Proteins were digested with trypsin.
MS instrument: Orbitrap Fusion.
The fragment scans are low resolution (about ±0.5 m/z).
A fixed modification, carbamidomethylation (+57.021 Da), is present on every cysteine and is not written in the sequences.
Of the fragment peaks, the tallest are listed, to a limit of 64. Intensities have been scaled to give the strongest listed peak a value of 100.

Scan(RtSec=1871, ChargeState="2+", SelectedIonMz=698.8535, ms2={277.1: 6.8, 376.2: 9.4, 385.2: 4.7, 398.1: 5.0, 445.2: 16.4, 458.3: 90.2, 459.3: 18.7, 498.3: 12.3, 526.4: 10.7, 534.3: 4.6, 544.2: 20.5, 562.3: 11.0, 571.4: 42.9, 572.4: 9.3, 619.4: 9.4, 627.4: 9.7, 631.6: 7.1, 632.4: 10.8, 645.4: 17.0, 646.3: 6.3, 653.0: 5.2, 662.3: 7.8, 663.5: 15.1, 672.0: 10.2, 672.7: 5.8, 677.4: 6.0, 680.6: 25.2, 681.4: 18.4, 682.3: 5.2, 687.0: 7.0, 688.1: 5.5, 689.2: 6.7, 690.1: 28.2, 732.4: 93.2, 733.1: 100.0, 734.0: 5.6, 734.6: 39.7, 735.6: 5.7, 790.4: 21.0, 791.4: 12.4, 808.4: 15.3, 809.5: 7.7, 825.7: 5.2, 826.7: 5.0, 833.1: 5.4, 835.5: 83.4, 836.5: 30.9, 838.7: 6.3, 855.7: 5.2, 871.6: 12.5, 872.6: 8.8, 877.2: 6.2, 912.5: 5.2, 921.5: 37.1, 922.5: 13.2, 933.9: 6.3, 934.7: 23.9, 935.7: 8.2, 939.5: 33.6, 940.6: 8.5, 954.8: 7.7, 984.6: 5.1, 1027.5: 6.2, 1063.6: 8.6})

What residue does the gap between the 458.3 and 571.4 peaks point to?
Delta = 113.1; match: leucine or isoleucine (L/I) (residue mass 113.1).

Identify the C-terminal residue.
Lysine, written K.

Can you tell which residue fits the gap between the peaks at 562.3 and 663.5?
A difference of 101.2 is observed; it matches threonine (T), residue mass 101.0.

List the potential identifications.
EGFEVTYLPVDK
Reliability: almost certain

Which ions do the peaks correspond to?
458.3: y4
835.5: y7
571.4: y5
734.6: y6
921.5: b8-H2O
939.5: b8
836.5: y7 isotope
690.1: p-H2O++
934.7: y8
459.3: y4 isotope
645.4: b6-H2O
445.2: b4-H2O
808.4: b7-H2O
663.5: b6
922.5: b8-H2O isotope
562.3: b5
572.4: y5 isotope
1063.6: y9
940.6: b8 isotope
935.7: y8 isotope
809.5: b7-H2O isotope
646.3: b6-H2O isotope
735.6: y6 isotope
534.3: a5

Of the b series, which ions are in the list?
b5, b6 and b8.

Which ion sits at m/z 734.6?
The signal at m/z 734.6 is annotated y6: the last 6 residues (YLPVDK), charge 1+.

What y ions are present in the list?
y4, y5, y6, y7, y8 and y9.

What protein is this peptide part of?
Cysteine desulfurase IscS (iscS, A0AAC9W2X0), residues 113 to 124 (not unique: other genes encoding it, 1).